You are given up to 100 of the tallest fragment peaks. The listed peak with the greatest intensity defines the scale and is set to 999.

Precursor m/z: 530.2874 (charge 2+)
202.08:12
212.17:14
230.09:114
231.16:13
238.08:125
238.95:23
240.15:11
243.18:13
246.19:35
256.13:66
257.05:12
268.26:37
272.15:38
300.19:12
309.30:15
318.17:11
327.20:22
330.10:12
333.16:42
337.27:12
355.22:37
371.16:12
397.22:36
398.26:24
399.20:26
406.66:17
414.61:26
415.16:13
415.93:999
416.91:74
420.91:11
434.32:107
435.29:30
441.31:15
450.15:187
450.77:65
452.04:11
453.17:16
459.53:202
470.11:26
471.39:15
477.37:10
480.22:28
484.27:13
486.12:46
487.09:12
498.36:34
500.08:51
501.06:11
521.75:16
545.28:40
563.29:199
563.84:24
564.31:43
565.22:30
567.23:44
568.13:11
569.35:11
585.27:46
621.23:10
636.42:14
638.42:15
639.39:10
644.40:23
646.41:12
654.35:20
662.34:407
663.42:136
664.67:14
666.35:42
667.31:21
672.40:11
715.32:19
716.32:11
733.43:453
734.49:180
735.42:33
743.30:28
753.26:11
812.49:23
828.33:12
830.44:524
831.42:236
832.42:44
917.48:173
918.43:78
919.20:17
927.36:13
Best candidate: TQADLDLGVK
Assignment confidence: 0.50
Lower-ranked matches: TKPEEAKEK (confidence 0.10)
Another sequence also explains some of the peaks.
Annotation, assuming the first: 830.44 = y(8), 831.42 = y(8) iso1, 230.09 = b(2), 246.19 = y(2), 812.49 = y(8)-H2O

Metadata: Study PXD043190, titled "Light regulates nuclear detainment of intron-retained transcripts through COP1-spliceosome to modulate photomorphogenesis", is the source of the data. Biological source: Arabidopsis thaliana. The sample: genotype: DCS5 overexpression (YFP tag); treatment: immunoprecipitation bait DCS5 (YFP tag). Enzyme: trypsin. The peptide ions were fragmented by HCD; the mass spectrometer was Orbitrap Fusion. Low-resolution MS/MS; allow 0.5 m/z on fragment masses.